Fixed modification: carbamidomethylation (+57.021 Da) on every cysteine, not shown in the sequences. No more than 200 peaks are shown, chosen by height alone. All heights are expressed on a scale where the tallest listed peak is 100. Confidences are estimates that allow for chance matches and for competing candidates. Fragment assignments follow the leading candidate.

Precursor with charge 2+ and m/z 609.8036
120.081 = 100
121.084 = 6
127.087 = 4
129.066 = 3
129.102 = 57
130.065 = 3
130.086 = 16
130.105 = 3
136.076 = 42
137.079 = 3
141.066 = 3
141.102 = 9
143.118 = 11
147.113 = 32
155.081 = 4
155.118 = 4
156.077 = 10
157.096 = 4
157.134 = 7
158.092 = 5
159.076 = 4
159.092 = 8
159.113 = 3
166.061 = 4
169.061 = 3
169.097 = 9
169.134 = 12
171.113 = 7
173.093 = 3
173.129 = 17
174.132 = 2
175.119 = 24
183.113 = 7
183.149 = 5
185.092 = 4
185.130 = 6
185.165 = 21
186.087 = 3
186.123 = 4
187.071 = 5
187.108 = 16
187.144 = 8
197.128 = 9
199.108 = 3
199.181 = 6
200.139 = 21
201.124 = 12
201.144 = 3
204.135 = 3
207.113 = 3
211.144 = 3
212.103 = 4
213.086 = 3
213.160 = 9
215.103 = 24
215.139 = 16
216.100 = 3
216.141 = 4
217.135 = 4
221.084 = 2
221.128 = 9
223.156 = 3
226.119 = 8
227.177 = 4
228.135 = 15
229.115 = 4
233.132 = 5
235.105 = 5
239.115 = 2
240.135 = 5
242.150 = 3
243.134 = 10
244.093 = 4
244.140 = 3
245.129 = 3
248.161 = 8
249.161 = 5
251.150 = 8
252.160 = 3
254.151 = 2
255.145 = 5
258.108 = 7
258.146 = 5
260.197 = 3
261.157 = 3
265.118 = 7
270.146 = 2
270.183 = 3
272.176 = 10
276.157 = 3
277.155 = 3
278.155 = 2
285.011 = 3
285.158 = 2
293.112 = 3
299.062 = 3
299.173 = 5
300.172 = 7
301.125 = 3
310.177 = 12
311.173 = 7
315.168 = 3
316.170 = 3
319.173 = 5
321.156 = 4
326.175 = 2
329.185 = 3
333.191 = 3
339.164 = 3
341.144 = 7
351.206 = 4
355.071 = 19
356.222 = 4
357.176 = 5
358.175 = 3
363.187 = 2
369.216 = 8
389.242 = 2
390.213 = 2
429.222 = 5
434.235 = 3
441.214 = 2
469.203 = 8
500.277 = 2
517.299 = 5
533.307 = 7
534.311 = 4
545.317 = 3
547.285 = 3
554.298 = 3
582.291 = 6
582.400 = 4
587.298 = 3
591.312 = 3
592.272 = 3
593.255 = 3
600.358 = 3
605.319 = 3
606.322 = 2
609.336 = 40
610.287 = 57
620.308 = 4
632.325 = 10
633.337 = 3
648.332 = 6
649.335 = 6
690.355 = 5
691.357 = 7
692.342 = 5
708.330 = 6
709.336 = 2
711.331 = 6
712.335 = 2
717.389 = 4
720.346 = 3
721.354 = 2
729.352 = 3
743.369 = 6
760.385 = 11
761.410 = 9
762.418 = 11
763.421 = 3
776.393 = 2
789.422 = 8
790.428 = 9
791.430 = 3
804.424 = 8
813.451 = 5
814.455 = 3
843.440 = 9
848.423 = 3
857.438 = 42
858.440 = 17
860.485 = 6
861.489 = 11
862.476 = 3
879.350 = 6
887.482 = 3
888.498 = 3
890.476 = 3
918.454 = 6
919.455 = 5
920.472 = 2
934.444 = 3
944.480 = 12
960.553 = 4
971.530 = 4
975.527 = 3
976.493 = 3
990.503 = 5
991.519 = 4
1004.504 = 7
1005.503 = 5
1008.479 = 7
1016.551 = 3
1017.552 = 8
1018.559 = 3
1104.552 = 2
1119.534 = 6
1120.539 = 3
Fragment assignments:
147.113  y1+ +K
276.157  y2+ +E
389.242  y3+ +L
517.299  y4+ +Q
632.325  y5+ +D
760.385  y6+ +Q
857.438  y7+ +P
429.222  y7++
1004.504  y8+ +F
1119.534  y9+ +D
215.103  b2+ +VD
129.102  y1-H2O+
130.086  y1-NH3+
258.146  y2-H2O+
500.277  y4-NH3+
441.214  b4-H2O+
187.108  a2+
341.144  int. PQD
357.176  int. DQL
469.203  int. PQDQ
582.291  int. PQDQL
711.331  int. PQDQLE
120.081  immonium F
121.084  immonium F 13C
130.105  y1-H2O+ 13C
712.335  int. PQDQLE 13C
858.440  y7+ 13C
1005.503  y8+ 13C
1120.539  y9+ 13C
Proposed peptide: VDFPQDQLEK (very strong, 99%)
Mods: none
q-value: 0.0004
Source protein: Malate dehydrogenase (MDH2, E1BVT3)
Protein positions: 215-224

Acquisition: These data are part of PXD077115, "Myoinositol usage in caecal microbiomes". The material is from Gallus gallus. The study asks how gut bacteria of laying hens use myo-inositol, using anaerobic enrichment cultures from ileal and caecal digesta of three hens grown in minimal medium without myo-inositol, with unlabelled myo-inositol or with 13C-labelled myo-inositol. Cultures were sampled over a 36 h time course for metaproteomics with protein stable-isotope probing and 13C-NMR metabolomics. Sample details: material: enrichment culture cell pellet from caecal digesta; treatment: 13C-labelled myo-inositol, 1 mM; dose: 1 mM; time: 8 hour incubation; medium: anaerobic minimal medium, 39 °C. Proteins were cut into peptides with trypsin. Instrument = Q Exactive HF; fragmentation = HCD.